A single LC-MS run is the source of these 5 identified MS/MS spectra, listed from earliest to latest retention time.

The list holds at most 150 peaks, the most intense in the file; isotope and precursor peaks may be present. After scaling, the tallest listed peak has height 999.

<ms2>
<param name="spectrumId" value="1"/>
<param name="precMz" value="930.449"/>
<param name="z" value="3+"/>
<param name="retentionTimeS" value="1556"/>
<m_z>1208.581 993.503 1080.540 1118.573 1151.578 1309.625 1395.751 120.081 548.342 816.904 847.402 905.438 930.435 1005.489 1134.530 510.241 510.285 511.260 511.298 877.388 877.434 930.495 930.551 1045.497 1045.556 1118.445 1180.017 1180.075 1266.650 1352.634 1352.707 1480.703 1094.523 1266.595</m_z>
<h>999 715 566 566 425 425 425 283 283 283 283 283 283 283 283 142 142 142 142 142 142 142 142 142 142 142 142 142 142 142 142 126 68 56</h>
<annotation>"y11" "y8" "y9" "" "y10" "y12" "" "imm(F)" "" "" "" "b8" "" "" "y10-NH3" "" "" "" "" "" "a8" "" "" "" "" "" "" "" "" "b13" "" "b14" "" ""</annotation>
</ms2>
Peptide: GC(cam)ITRPGYVGGFSQTGASNTDDFLLR (prob. 90%)
Modifications: carbamidomethylation on C2
Monoisotopic mass: 2788.3239 Da
Matched intensity: 49%

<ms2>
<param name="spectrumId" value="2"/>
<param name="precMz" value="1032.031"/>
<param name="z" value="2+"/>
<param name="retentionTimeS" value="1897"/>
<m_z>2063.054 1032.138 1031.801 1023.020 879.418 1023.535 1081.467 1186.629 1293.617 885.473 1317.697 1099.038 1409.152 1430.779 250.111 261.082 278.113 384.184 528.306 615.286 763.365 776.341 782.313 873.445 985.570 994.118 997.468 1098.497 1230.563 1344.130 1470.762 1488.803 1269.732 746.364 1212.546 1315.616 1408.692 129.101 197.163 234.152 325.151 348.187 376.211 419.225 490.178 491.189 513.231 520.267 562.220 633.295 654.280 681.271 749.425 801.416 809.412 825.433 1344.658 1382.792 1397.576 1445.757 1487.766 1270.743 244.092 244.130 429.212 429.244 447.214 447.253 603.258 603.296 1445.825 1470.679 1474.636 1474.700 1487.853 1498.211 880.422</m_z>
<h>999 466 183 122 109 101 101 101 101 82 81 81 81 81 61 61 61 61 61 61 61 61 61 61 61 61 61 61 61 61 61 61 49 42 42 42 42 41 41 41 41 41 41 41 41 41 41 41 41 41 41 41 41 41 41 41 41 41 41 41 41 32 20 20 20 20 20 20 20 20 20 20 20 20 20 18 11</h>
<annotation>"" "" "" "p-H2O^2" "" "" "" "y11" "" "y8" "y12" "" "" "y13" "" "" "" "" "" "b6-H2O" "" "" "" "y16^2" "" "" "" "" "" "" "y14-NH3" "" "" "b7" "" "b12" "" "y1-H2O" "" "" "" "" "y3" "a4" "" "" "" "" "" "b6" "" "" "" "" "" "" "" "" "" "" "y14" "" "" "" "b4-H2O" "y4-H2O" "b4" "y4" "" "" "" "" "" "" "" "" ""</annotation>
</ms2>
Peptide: FGIEEGLMTTVHSITATQK (prob. 90%)
Modifications: none
Monoisotopic mass: 2062.0405 Da
Matched intensity: 19%

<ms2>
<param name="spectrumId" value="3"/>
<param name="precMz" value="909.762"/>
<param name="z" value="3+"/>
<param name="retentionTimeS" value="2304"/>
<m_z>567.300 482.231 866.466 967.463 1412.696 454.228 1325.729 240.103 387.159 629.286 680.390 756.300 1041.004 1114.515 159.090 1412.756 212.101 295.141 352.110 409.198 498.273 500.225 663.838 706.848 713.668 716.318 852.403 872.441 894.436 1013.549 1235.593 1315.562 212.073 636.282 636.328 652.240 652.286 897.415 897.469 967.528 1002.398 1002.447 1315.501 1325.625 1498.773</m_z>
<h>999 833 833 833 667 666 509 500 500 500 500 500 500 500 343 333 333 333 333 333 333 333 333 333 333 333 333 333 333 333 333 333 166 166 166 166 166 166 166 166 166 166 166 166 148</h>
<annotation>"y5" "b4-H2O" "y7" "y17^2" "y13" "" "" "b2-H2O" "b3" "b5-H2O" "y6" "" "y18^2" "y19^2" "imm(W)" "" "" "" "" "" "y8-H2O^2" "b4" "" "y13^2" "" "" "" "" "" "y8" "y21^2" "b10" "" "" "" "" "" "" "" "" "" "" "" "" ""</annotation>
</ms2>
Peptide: EQELFFFNEMSPGSAFWLPHGTR (prob. 90%)
Modifications: none
Monoisotopic mass: 2726.2588 Da
Matched intensity: 56%

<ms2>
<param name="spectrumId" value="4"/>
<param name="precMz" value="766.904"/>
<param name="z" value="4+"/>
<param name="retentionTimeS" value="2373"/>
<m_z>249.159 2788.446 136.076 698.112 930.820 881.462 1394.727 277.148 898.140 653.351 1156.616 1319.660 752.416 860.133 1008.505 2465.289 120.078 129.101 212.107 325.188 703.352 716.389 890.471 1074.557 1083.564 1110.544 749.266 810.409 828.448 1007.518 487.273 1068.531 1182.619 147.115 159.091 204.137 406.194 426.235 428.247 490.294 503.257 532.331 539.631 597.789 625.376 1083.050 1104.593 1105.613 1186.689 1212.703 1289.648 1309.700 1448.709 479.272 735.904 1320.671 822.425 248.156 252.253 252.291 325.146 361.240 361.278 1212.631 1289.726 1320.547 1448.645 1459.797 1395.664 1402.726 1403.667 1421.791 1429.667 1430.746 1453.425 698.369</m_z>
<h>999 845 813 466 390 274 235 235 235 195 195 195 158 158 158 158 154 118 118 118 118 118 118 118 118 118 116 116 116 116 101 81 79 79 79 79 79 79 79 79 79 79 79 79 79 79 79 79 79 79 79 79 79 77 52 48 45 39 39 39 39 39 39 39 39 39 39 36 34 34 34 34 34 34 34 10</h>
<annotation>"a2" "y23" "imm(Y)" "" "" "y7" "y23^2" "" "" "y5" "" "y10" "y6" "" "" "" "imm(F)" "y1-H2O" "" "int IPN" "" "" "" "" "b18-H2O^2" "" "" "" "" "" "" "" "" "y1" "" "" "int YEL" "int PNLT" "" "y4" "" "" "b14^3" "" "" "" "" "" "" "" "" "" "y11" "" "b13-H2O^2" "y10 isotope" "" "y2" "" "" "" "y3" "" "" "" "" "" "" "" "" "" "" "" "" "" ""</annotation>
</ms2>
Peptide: YIPNLTAKPFEITKEYFQEVYELTK (prob. 90%)
Modifications: none
Monoisotopic mass: 3063.5845 Da
Matched intensity: 48%

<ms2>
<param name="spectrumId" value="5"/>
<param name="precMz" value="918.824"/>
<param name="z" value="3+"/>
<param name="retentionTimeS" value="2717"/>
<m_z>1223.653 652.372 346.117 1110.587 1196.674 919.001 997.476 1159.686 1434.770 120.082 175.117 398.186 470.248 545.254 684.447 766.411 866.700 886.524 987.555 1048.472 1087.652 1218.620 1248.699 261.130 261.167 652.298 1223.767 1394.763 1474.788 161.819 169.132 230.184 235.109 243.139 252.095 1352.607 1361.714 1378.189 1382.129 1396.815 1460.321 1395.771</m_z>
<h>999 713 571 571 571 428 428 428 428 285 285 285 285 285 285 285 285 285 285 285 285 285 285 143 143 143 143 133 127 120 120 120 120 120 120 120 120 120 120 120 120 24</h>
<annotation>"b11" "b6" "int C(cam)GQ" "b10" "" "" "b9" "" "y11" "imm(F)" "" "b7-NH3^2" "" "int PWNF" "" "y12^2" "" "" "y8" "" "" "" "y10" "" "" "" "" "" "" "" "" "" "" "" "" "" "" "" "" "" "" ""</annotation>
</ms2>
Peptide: REPIGVC(cam)GQIIPWNFPLLMLSWK (prob. 90%)
Modifications: carbamidomethylation on C7
Monoisotopic mass: 2753.4550 Da
Matched intensity: 47%

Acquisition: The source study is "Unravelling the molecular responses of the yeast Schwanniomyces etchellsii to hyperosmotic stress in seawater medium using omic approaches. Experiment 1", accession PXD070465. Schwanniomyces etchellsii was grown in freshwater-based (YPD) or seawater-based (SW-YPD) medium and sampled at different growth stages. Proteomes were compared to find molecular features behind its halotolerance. Digest: trypsin. Acquired on TripleTOF 6600+.